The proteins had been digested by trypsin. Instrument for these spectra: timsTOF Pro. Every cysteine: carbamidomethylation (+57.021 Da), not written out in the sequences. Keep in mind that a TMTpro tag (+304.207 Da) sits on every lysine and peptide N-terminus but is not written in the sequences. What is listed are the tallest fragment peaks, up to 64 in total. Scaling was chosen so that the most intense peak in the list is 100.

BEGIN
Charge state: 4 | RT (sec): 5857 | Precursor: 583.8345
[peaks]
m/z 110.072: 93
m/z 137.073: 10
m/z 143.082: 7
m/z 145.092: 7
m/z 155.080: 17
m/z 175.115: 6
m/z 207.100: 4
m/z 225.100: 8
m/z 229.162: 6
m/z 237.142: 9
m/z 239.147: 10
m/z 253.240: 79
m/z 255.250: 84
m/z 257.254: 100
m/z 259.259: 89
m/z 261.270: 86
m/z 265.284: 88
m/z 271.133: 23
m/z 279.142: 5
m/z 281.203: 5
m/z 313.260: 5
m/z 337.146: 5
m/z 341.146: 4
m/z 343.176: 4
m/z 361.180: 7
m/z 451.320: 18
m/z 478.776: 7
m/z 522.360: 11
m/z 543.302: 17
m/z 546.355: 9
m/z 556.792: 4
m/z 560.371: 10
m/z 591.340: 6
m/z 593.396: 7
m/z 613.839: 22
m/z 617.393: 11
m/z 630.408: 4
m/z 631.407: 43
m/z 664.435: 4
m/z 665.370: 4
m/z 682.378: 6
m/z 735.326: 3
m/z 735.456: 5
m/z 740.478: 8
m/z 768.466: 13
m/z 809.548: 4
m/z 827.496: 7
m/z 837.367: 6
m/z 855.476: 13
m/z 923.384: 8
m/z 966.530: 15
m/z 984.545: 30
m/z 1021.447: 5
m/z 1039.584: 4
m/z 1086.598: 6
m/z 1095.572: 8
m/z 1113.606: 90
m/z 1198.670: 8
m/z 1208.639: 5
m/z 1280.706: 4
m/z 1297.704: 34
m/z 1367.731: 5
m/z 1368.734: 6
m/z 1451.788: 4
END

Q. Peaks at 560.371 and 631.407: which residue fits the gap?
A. With a residue mass of 71.037, alanine (A) matches the gap of 71.036.

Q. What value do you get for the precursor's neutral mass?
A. The expression (m/z − 1.00728) × 4 evaluates to 2331.309 Da.

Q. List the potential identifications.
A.
#1 AALAHSEEIAATQAAAAK 0.99

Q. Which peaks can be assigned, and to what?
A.
- immonium H, 110.072
- y1, 451.320
- y2, 522.360
- b3, 560.371
- y3, 593.396
- b9++, 613.839
- b4, 631.407
- y4, 664.435
- y5, 735.456
- a5, 740.478
- b5, 768.466
- b7-H2O, 966.530
- b7, 984.545
- b8-H2O, 1095.572
- b8, 1113.606
- b9-H2O, 1208.639
- b10, 1297.704
- b11, 1368.734
- b12-H2O, 1451.788
Probably mixed in: VAAALPGMESTQDR, charge 3, m/z 583.98; its peaks: b3 546.355, b4 617.393, y6 735.326, y8 923.384